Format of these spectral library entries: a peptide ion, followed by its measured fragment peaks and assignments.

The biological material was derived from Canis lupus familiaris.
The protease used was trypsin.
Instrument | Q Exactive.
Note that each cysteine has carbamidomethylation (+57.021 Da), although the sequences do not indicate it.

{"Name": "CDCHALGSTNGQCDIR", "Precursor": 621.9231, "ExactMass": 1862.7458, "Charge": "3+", "moz": [126.091, 133.043, 147.112, 157.133, 175.118, 203.102, 211.107, 228.134, 231.097, 285.156, 287.081, 288.203, 403.231, 563.260, 616.198, 644.193, 691.328, 730.433, 748.347, 757.275, 862.378, 1012.433, 1014.581], "relInt": [46, 11, 11, 10, 36, 19, 10, 19, 15, 12, 13, 100, 13, 52, 14, 15, 12, 15, 54, 16, 16, 15, 20], "assignment": ["", "a1+", "", "", "y1+", "", "", "", "", "", "b4++", "y2+", "y3+", "y4+", "a5+", "b5+", "y5+", "", "y6+", "b6+", "y7+", "", ""]}
How sure: very high

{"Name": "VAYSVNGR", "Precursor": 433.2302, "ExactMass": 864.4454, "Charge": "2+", "moz": [129.065, 129.102, 130.086, 136.076, 143.118, 147.113, 171.113, 175.118, 187.107, 207.112, 208.952, 210.950, 223.107, 232.140, 235.109, 244.075, 251.103, 258.144, 289.154, 312.131, 320.920, 329.157, 332.161, 346.182, 348.179, 363.025, 445.252, 514.272, 532.284, 542.266, 600.382, 649.331, 677.332, 678.328, 695.347, 766.385], "relInt": [6, 7, 2, 71, 53, 2, 34, 8, 7, 8, 6, 13, 6, 1, 2, 1, 7, 2, 2, 1, 2, 8, 2, 16, 3, 2, 23, 2, 72, 3, 2, 2, 3, 3, 100, 45], "assignment": ["", "", "", "Y immonium", "a2+", "", "b2+", "y1+", "internal-SV", "internal-AY-CO", "", "", "internal-YS-CO", "y2+", "internal-AY", "", "internal-YS", "", "", "", "", "y3-NH3+", "", "y3+", "y6++", "", "y4+", "y5-H2O+", "y5+", "", "", "", "y6-H2O+", "y6-NH3+", "y6+", "y7+"]}
How sure: very high

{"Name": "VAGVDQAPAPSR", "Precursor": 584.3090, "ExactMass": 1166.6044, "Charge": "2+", "moz": [129.102, 131.081, 143.117, 157.133, 171.112, 187.144, 228.134, 299.210, 527.295, 598.334, 726.397, 841.422, 997.510], "relInt": [17, 9, 17, 45, 42, 8, 36, 9, 100, 35, 16, 46, 28], "assignment": ["", "", "a2+", "", "b2+", "", "b3+", "", "y5+", "y6+", "y7+", "y8+", "y10+"]}
How sure: very high